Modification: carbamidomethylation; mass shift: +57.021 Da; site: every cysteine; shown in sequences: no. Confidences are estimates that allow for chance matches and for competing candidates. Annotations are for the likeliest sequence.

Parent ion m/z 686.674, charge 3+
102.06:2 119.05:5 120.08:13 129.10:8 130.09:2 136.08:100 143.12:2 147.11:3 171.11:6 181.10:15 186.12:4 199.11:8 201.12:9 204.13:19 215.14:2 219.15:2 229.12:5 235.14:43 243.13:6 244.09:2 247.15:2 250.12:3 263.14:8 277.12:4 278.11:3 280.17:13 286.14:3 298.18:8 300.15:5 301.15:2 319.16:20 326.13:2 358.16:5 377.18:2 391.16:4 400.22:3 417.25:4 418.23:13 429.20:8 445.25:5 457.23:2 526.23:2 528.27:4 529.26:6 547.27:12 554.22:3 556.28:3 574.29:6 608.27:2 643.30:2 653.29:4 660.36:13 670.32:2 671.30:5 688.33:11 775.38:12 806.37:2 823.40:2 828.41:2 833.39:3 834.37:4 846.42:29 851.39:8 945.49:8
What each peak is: y1 +K 147.11 | y2 +G 204.13 | y3 +D 319.16 | y4 +V 418.23 | y5 +E 547.27 | y6 +I 660.36 | y7 +D 775.38 | y8 +A 846.42 | y9 +V 945.49 | b2 +YV 263.14 | y1-H2O 129.10 | y1-NH3 130.09 | y2-H2O 186.12 | y3-H2O 301.15 | y4-H2O 400.22 | y5-H2O 529.26 | y8-H2O 828.41 | a2 235.14 | int. VA-CO 143.12 | int. VA 171.11 | int. PT-H2O 181.10 | int. PT 199.11 | int. TV 201.12 | int. IE-CO 215.14 | int. VF-CO 219.15 | int. DI 229.12 | int. IE 243.13 | int. EN 244.09 | int. VF 247.15 | int. NY-CO 250.12 | int. FE 277.12 | int. NY 278.11 | int. VPT-H2O 280.17 | int. VAD 286.14 | int. VPT 298.18 | int. ADI 300.15 | int. DIE 358.16 | int. NYV 377.18 | int. FEN 391.16 | int. ADIE 429.20 | int. PTVF 445.25 | int. DIEV 457.23 | int. FENY 554.22 | int. PTVFE 574.29 | int. PTVFEN 688.33 | imm. E 102.06 | imm. F 120.08 | imm. Y 136.08
Plausible peptides: {"YVPTVFENYVADIEVDGK": "confident, 99%"}
Modified residues: none
Residues the ladder does not order: Y1-V2, P3-Y9

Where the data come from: The biological material was derived from Homo sapiens. Recorded for this sample: material: peripheral blood mononuclear cells; treatment: inflammatory stimulation plus dexamethasone; extract: cytoplasmic proteins. How were the ions fragmented? By HCD.